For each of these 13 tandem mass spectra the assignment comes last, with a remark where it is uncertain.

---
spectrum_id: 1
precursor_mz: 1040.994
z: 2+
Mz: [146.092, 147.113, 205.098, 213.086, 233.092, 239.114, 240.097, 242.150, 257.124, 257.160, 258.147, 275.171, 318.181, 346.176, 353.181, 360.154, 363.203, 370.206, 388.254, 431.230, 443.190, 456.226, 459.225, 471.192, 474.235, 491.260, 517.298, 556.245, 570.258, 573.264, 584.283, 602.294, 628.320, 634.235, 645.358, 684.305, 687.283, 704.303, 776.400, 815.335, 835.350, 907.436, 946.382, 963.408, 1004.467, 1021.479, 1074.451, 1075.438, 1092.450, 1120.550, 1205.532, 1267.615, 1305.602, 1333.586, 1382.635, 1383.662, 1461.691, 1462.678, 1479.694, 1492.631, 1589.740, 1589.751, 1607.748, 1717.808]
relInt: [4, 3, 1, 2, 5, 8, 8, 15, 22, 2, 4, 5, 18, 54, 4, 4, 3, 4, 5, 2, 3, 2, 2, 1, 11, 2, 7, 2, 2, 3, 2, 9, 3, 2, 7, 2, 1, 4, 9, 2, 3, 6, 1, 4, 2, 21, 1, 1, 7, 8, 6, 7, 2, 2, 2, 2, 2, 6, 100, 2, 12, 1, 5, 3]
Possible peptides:
  [Formyl]-GFLQQPDFVNMMQEIQK	85%
Bonds covered: 15 of 16
Measured neutral mass: 2079.973 Da
Annotated peaks: 147.113 is y1, 205.098 is a2, 213.086 is internal PD, 233.092 is b2, 242.150 is internal LQ, 257.124 is internal QQ, 257.160 is y2-H2O, 258.147 is y2-NH3, 275.171 is y2, 318.181 is a3, 346.176 is b3, 360.154 is internal PDF, 370.206 is internal LQQ, 388.254 is y3, 456.226 is b4-H2O, 459.225 is internal PDFV, 474.235 is b4, 517.298 is y4, 573.264 is internal PDFVN, 584.283 is b5-H2O, 602.294 is b5, 645.358 is y5, 704.303 is internal PDFVNM, 776.400 is y6, 907.436 is y7, 1021.479 is y8, 1120.550 is y9, 1267.615 is y10, 1305.602 is b11, 1382.635 is y11, 1461.691 is y12-H2O, 1462.678 is y12-NH3, 1479.694 is y12, 1589.740 is y13-H2O, 1607.748 is y13, 1717.808 is y14-H2O

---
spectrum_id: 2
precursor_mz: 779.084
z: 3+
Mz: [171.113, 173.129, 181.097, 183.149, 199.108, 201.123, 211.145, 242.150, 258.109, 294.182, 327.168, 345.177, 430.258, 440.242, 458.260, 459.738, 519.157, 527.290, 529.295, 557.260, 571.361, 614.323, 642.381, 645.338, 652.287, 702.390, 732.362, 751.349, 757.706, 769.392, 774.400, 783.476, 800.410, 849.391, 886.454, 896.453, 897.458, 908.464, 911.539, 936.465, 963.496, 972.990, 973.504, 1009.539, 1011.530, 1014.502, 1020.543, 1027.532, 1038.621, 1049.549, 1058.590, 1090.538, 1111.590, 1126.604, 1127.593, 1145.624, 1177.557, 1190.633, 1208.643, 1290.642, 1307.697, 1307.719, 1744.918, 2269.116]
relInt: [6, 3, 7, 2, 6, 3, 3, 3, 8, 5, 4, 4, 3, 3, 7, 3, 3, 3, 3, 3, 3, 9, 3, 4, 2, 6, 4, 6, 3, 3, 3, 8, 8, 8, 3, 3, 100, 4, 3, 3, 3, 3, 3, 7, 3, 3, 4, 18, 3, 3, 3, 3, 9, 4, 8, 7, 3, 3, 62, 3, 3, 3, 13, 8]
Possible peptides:
  IGSSLIAQAADVPTLPWSGSHVK at M+1	80%
  IGSSLIAQ[Deamidated]AADVPTLPWSGSHVK	5%
Measured neutral mass: 2334.230 Da (M+1 peak)
Annotated peaks, taking the likeliest candidate: 171.113 is b2, 173.129 is internal SL-CO, 181.097 is internal PT-H2O, 183.149 is internal LP-CO, 199.108 is internal PT, 201.123 is internal SL, 211.145 is internal LP, 258.109 is internal AAD, 327.168 is b4-H2O, 345.177 is b4, 458.260 is b5, 527.290 is y5, 614.323 is y6, 642.381 is b7, 652.287 is internal PWSGSH, 774.400 is y15-NH3^2+, 800.410 is y7, 897.458 is y8, 1009.539 is b11-H2O, 1027.532 is b11, 1111.590 is y10, 1126.604 is b12, 1190.633 is y11-H2O, 1208.643 is y11, 1307.697 is b14-NH3, 1307.719 is y12

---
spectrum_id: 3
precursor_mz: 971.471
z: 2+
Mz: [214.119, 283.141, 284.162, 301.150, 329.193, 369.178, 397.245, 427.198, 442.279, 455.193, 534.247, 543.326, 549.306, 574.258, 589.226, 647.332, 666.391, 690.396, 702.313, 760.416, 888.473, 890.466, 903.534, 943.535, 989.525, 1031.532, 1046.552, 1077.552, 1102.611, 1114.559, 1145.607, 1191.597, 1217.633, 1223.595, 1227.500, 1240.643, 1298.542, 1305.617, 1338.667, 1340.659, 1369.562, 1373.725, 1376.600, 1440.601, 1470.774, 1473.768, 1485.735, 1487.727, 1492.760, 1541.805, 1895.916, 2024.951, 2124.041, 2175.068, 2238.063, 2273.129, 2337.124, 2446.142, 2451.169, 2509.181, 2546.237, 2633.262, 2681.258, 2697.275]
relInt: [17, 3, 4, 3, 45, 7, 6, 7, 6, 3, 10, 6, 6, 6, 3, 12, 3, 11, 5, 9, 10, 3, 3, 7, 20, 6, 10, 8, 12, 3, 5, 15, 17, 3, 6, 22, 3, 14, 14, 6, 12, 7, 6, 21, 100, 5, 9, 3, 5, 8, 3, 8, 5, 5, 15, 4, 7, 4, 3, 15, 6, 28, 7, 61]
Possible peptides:
  FSGYFFNC[Carbamidomethyl]NIFTIPGR at M+2	99%
Bonds covered: 8 of 15
Measured neutral mass: 1940.927 Da (M+2 peak)
Annotated peaks: 329.193 is y3, 427.198 is a4, 442.279 is y4, 455.193 is b4, 543.326 is y5, 690.396 is y6, 1077.552 is y9, 1191.597 is y10, 1338.667 is y11, 1485.735 is y12

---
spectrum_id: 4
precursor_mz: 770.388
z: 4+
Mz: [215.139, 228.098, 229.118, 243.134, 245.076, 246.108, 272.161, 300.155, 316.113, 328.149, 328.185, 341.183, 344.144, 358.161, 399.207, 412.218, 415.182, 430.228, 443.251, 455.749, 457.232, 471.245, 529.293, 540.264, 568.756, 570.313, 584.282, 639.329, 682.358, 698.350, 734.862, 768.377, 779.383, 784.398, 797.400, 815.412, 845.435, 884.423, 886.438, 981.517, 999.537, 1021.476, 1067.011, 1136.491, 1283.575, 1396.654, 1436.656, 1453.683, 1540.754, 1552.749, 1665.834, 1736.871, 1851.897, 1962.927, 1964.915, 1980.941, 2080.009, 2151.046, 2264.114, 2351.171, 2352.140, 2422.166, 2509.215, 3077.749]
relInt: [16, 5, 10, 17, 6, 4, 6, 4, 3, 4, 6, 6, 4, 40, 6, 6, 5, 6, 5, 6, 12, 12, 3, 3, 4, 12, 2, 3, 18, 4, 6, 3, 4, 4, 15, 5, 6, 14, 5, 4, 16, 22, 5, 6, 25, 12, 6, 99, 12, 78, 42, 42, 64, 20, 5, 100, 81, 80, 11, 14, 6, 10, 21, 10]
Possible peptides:
  IEDLVSASLAVEDALVGLFDHSDHT[Formyl]LQR	80%
Measured neutral mass: 3077.523 Da
Annotated peaks: 215.139 is a2, 228.098 is internal SAS-H2O, 229.118 is internal DL, 243.134 is b2, 245.076 is internal ED, 246.108 is internal SAS, 272.161 is internal ASL, 300.155 is internal AVE, 316.113 is internal EDA, 328.185 is internal DLV, 344.144 is internal VED, 358.161 is b3, 415.182 is internal AVED, 443.251 is a4, 457.232 is internal EDLV, 471.245 is b4, 568.756 is y9^2+, 570.313 is b5, 639.329 is b6-H2O, 682.358 is y5, 779.383 is y6-H2O, 784.398 is y21^3+, 815.412 is b8, 884.423 is y7, 981.517 is b10-H2O, 999.537 is b10, 1021.476 is y8, 1067.011 is y19-H2O^2+, 1283.575 is y10, 1396.654 is y11, 1436.656 is y12-NH3, 1453.683 is y12, 1552.749 is y13, 1665.834 is y14, 1736.871 is y15, 1851.897 is y16, 1962.927 is y17-H2O, 1980.941 is y17, 2080.009 is y18, 2151.046 is y19, 2264.114 is y20, 2351.171 is y21, 2509.215 is y23

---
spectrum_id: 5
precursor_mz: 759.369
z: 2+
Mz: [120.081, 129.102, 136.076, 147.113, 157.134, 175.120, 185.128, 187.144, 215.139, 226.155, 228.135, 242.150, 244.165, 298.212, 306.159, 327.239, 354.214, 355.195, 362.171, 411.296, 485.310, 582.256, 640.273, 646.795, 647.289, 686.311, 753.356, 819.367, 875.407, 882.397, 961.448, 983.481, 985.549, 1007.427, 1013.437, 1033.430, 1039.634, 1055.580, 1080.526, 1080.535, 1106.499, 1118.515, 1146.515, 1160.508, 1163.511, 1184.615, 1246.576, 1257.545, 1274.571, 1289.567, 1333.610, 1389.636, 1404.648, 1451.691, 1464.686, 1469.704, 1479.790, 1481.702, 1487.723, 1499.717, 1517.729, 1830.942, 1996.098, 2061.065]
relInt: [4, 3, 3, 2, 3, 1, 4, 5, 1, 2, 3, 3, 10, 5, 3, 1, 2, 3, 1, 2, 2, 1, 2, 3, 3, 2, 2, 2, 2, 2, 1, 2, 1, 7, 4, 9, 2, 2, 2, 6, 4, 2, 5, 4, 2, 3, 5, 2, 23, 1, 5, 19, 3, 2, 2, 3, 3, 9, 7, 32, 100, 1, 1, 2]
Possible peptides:
  LAGISSGFFDLQPK and a calcium ion in place of two protons (+37.947 Da), position not fixed by the fragments	90%
Measured neutral mass: 1516.723 Da
Annotated peaks: 120.081 is imm. F, 129.102 is y1-H2O, 147.113 is y1, 157.134 is a2, 185.128 is b2, 226.155 is y2-H2O, 242.150 is b3, 244.165 is y2, 354.214 is y3-H2O, 355.195 is y3-NH3, 485.310 is y4, 582.256 is y10^2+, 1033.430 is b10, 1118.515 is a11, 1146.515 is b11, 1163.511 is y10, 1246.576 is a12, 1257.545 is b12-NH3, 1274.571 is b12, 1333.610 is y12, 1404.648 is y13, 1517.729 is precursor

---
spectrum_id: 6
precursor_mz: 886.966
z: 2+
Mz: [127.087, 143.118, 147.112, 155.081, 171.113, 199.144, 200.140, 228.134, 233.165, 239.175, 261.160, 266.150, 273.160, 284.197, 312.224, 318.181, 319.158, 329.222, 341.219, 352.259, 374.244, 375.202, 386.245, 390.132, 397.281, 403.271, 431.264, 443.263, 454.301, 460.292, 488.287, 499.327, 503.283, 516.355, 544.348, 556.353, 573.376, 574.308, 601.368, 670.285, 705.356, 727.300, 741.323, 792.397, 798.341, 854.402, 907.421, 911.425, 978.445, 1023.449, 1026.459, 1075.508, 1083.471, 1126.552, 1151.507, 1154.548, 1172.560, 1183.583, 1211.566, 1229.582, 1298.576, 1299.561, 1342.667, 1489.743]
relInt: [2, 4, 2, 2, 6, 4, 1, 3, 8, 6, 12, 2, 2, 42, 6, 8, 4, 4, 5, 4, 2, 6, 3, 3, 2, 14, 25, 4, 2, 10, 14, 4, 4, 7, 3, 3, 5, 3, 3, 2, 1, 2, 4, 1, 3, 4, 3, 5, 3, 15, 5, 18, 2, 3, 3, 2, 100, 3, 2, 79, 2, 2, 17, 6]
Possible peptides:
  GIIFLGPPAS[Formyl]SMAALGDK	80%
  GIIFLGPPASS[Formyl]MAALGDK	10%
Measured neutral mass: 1771.917 Da
Annotated peaks, taking the likeliest candidate: 127.087 is internal GP-CO, 143.118 is a2, 147.112 is y1, 155.081 is internal GP, 171.113 is b2, 233.165 is internal IF-CO, 261.160 is internal IF, 266.150 is internal PPA, 284.197 is b3, 318.181 is internal FLG, 319.158 is y3, 374.244 is internal IIF, 403.271 is a4, 431.264 is b4, 503.283 is y5, 516.355 is a5, 544.348 is b5, 573.376 is a6, 601.368 is b6, 705.356 is y7, 792.397 is y8, 907.421 is y9, 978.445 is y10, 1075.508 is y11, 1154.548 is y12-H2O, 1172.560 is y12, 1211.566 is y13-H2O, 1229.582 is y13, 1342.667 is y14, 1489.743 is y15

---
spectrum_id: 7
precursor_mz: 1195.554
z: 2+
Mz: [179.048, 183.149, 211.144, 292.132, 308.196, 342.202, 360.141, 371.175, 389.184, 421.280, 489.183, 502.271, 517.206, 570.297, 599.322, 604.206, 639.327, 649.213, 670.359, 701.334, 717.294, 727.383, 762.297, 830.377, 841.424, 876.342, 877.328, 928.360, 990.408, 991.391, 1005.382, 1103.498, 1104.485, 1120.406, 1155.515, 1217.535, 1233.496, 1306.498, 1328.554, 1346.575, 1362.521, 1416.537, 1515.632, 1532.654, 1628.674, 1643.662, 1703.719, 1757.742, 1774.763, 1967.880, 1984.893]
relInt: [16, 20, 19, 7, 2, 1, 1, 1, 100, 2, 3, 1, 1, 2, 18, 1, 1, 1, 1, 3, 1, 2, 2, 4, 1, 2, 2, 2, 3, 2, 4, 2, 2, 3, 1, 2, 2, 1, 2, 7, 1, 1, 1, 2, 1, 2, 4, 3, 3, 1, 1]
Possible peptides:
  IIDPMMEC[Carbamidomethyl]LNEW[Oxidation]NGAPIPIC[Carbamidomethyl] at M+1	90%
Bonds covered: 16 of 19
Measured neutral mass: 2389.093 Da (M+1 peak)
Annotated peaks: 179.048 is y1, 183.149 is internal PI-CO, 211.144 is internal PI, 292.132 is y2, 308.196 is internal PIP, 342.202 is b3, 360.141 is internal PMM, 371.175 is y3-H2O, 389.184 is y3, 421.280 is internal PIPI, 489.183 is internal PMME, 502.271 is y4, 517.206 is internal EC[Carbamidomethyl]LN, 570.297 is b5, 599.322 is y5, 649.213 is internal PMMEC[Carbamidomethyl], 670.359 is y6, 701.334 is b6, 727.383 is y7, 762.297 is internal PMMEC[Carbamidomethyl]L, 830.377 is b7, 841.424 is y8, 990.408 is b8, 1103.498 is b9, 1155.515 is y10-NH3, 1217.535 is b10, 1346.575 is b11

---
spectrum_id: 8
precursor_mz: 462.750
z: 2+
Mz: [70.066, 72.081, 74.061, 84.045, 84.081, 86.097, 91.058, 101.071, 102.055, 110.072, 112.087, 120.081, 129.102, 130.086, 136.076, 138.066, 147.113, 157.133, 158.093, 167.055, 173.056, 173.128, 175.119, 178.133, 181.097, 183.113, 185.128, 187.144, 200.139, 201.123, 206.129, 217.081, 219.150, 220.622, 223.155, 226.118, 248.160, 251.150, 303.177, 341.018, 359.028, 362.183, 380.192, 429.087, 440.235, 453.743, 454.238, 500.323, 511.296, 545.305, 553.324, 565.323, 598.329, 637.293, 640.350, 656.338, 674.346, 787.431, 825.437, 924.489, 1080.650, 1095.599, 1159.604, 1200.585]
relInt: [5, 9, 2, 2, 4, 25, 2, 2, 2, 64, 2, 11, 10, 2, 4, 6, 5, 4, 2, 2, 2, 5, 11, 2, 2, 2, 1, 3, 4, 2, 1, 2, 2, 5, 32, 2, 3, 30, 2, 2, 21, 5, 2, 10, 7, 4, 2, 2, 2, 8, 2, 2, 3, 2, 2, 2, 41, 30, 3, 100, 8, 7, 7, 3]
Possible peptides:
  HLEE[Methyl]NLR	90%
Bonds covered: 5 of 6
Measured neutral mass: 923.485 Da
Annotated peaks: 84.045 is imm. E-H2O, 86.097 is imm. L/I, 102.055 is imm. E, 110.072 is imm. H, 112.087 is imm. R-NH3, 158.093 is y1-NH3, 175.119 is y1, 223.155 is a2, 251.150 is b2, 362.183 is b3-H2O, 380.192 is b3, 453.743 is precursor-H2O^2+, 454.238 is precursor-NH3^2+, 545.305 is y4, 637.293 is b5, 656.338 is y5-H2O, 674.346 is y5, 787.431 is y6, 924.489 is precursor

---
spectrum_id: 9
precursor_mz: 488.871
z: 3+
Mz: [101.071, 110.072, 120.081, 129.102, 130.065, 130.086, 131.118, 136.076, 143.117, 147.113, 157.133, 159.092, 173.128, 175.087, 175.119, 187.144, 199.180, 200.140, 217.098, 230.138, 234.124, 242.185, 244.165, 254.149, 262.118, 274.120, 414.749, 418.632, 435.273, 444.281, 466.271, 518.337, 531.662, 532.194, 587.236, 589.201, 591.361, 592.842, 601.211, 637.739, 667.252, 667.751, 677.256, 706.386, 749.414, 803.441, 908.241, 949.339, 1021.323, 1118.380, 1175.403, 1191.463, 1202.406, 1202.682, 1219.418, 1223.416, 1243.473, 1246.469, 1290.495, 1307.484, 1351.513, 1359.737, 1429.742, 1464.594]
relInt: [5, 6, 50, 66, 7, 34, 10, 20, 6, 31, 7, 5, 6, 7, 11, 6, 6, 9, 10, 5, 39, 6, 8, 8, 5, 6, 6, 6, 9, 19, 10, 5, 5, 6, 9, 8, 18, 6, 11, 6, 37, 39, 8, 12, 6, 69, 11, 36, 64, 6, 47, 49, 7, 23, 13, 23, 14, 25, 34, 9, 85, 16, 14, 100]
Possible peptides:
  IC[Carbamidomethyl]MFMANDPTVK, carrying a calcium ion in place of two protons (+37.947 Da) at an undetermined site	90%
Measured neutral mass: 1463.591 Da
Annotated peaks: 120.081 is imm. F, 129.102 is y1-H2O, 130.086 is y1-NH3, 147.113 is y1, 274.120 is b2, 444.281 is y4, 587.236 is y10-H2O^2+, 667.252 is y11-H2O^2+, 667.751 is y11-NH3^2+, 1021.323 is b8, 1118.380 is b9, 1202.406 is b10-NH3, 1219.418 is b10, 1351.513 is y11, 1464.594 is precursor

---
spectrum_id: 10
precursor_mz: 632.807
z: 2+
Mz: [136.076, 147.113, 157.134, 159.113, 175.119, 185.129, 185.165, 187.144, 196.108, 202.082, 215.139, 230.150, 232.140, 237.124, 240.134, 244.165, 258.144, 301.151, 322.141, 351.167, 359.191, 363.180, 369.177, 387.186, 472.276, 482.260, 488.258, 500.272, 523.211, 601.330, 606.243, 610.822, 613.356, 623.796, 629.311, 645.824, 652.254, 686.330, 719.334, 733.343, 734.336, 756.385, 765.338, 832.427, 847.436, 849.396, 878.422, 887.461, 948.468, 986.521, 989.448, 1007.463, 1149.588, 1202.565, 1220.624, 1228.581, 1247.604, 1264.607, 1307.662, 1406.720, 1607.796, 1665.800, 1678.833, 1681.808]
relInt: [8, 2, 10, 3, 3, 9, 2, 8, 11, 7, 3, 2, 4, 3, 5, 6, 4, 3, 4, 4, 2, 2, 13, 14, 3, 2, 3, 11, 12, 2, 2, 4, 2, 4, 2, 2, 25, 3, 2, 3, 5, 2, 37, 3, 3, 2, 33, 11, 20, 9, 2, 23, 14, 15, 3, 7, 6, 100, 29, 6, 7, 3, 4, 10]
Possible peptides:
  [Formyl]-TKELLEC[Carbamidomethyl]MGR	70%
  T[Formyl]KELLEC[Carbamidomethyl]MGR	10%
  TK[Formyl]ELLEC[Carbamidomethyl]MGR	5%
Measured neutral mass: 1263.599 Da
Annotated peaks, taking the likeliest candidate: 175.119 is y1, 230.150 is a2, 232.140 is y2, 240.134 is b2-H2O, 258.144 is b2, 359.191 is a3, 363.180 is y3, 369.177 is b3-H2O, 387.186 is b3, 472.276 is a4, 482.260 is b4-H2O, 500.272 is b4, 523.211 is y4, 613.356 is b5, 623.796 is precursor-H2O^2+, 652.254 is y5, 765.338 is y6, 878.422 is y7, 989.448 is y8-H2O, 1007.463 is y8, 1264.607 is precursor

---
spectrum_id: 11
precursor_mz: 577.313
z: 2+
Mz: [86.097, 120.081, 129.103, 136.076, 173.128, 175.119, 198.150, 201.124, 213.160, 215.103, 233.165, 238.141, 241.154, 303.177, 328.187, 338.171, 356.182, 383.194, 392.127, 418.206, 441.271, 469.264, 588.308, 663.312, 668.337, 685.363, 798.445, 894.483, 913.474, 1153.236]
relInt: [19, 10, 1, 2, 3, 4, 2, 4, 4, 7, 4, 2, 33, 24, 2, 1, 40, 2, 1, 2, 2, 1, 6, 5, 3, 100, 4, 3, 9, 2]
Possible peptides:
  [Formyl]-LVDLPGLDQR	90%
Bonds covered: 7 of 9
Measured neutral mass: 1152.611 Da
Annotated peaks: 86.097 is imm. L/I, 175.119 is y1, 213.160 is a2, 215.103 is internal VD, 241.154 is b2, 303.177 is y2, 328.187 is a3, 338.171 is b3-H2O, 356.182 is b3, 383.194 is internal DLPG, 418.206 is y3, 441.271 is a4, 469.264 is b4, 588.308 is y5, 668.337 is y6-NH3, 685.363 is y6, 798.445 is y7, 913.474 is y8

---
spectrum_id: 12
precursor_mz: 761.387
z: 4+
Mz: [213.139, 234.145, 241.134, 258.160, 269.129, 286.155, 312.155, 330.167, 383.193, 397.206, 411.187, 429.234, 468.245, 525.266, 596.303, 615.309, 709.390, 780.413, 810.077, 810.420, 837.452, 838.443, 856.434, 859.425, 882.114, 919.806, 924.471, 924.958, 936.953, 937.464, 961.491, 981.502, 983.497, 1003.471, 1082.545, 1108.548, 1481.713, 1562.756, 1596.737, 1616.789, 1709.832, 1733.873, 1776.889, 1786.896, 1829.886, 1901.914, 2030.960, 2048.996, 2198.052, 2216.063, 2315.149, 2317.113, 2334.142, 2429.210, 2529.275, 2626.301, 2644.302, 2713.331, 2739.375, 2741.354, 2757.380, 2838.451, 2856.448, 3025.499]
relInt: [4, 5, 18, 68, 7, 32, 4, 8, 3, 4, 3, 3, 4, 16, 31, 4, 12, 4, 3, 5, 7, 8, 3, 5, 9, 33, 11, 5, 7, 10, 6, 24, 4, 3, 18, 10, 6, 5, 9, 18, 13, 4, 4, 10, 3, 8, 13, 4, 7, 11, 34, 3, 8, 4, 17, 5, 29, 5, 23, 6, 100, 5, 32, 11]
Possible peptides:
  WVIDTIVGKEDGIGVENLTGSGAIAGAYSK, carrying a sodium ion in place of a proton (+21.982 Da) at an undetermined site	90%
Measured neutral mass: 3041.519 Da
Annotated peaks: 234.145 is y2, 258.160 is a2, 286.155 is b2, 312.155 is internal IDT-H2O, 330.167 is internal IDT, 397.206 is y3, 429.234 is internal VIDT, 468.245 is y4, 525.266 is y5, 596.303 is y6, 615.309 is b5, 709.390 is y7, 780.413 is y8, 810.077 is y25^3+, 837.452 is y9, 856.434 is y18-H2O^2+, 882.114 is y27^3+, 919.806 is y28^3+, 924.471 is y10, 981.502 is y11, 1082.545 is y12, 1108.548 is y23^2+, 1616.789 is y17, 1733.873 is b16, 1786.896 is y19, 1829.886 is b17-H2O, 1901.914 is y20, 2030.960 is y21, 2198.052 is y23-H2O, 2216.063 is y23, 2315.149 is y24, 2317.113 is b23-NH3, 2334.142 is b23, 2429.210 is b24-H2O, 2529.275 is y26, 2626.301 is y27-H2O, 2644.302 is y27, 2739.375 is y28-H2O, 2757.380 is y28, 2838.451 is y29-H2O, 2856.448 is y29

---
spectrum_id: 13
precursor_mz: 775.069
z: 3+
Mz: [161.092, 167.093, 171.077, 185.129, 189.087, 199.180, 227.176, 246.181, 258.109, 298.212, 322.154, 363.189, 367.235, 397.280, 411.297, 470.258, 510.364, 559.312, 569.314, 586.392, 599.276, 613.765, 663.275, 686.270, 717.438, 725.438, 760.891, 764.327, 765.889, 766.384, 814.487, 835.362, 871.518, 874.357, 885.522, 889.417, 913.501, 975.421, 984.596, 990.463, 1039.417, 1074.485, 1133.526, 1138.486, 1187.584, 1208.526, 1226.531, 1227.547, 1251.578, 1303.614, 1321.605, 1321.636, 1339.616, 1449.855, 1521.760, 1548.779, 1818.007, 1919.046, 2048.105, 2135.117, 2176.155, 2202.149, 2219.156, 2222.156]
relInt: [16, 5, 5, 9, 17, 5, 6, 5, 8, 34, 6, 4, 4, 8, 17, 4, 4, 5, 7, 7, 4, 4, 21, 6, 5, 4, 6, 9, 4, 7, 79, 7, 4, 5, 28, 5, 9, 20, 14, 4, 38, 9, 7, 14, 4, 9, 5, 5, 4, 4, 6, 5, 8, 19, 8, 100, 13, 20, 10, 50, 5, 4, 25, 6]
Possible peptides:
  TSSETSSH[Carbamidomethyl]PPGTIVAPMAGLVVK	65%
  TSSE[Carbamidomethyl]TSSHPPGTIVAPMAGLVVK	5%
Measured neutral mass: 2322.185 Da
Annotated peaks, taking the likeliest candidate: 161.092 is a2, 171.077 is b2-H2O, 189.087 is b2, 246.181 is y2, 258.109 is b3-H2O, 569.314 is internal PMAGLV, 586.392 is y6, 613.765 is b12^2+, 717.438 is y7, 725.438 is y15^2+, 814.487 is y8, 874.357 is b8, 885.522 is y9, 984.596 is y10, 1208.526 is b12-H2O, 1226.531 is b12, 1321.605 is b13-H2O, 1339.616 is b13, 1449.855 is y15, 1818.007 is y18, 1919.046 is y19, 2048.105 is y20, 2135.117 is y21, 2222.156 is y22

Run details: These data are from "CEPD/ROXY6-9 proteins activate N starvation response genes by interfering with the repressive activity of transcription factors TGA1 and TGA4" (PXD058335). Derived from Arabidopsis thaliana. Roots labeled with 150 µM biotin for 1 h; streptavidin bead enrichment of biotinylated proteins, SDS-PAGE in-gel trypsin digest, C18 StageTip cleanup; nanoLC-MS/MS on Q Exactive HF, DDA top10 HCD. Proteins were digested with trypsin. Tandem mass spectra were obtained on Q Exactive HF. Note that fragments of known charge are reported as if singly charged.